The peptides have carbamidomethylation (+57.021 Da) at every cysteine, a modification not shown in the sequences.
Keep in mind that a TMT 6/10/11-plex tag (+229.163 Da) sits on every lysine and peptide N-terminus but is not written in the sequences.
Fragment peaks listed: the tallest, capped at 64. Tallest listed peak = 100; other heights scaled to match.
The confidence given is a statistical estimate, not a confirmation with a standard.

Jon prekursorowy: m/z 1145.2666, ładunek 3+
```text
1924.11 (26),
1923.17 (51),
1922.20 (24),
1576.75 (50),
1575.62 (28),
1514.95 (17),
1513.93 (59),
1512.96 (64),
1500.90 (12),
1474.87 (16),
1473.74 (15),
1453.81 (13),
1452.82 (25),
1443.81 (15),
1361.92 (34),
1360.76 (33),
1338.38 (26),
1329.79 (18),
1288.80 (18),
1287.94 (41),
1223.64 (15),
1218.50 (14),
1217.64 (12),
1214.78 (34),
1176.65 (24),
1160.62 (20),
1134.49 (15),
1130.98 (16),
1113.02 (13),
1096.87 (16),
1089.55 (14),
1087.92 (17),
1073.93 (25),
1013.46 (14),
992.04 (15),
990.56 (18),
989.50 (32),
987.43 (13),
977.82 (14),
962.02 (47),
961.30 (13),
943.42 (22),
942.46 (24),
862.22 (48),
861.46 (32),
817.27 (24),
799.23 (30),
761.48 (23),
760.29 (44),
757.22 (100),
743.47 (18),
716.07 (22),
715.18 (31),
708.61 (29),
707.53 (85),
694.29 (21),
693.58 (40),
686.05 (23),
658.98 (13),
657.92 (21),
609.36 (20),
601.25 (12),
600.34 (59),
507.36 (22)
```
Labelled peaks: 760.29 y(6); 861.46 y(7); 989.50 y(8); 1452.82 y(12); 1922.20 y(16); 961.30 y(16)++; 1013.46 b(6); 507.36 b(6)++; 1160.62 b(7); 1217.64 b(8); 657.92 b(9)++; 707.53 b(10)++; 1512.96 b(11); 757.22 b(11)++; 862.22 b(13)++; 942.46 b(14)++; 743.47 y(6)-NH3; 609.36 b(3)-H2O or b(8)++; 761.48 y(6) 13C; 990.56 y(8) 13C; 1453.81 y(12) 13C; 1513.93 b(11) 13C
First choice: IFHEEQFGPVVPICVYNSVQTPLDFIR 90%
Mods: only the fixed ones; Mass error: +1.1 ppm; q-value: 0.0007; Residues whose order the peaks leave open: I1-Q6, P12-I13, Y16-V19, P22-R27

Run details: The sample was sourced from Paratrimastix pyriformis. Proteolysis was carried out with trypsin. The fragmentation method was CID, and the measurements were made on Orbitrap Fusion. Fragment m/z values are accurate only to about 0.5.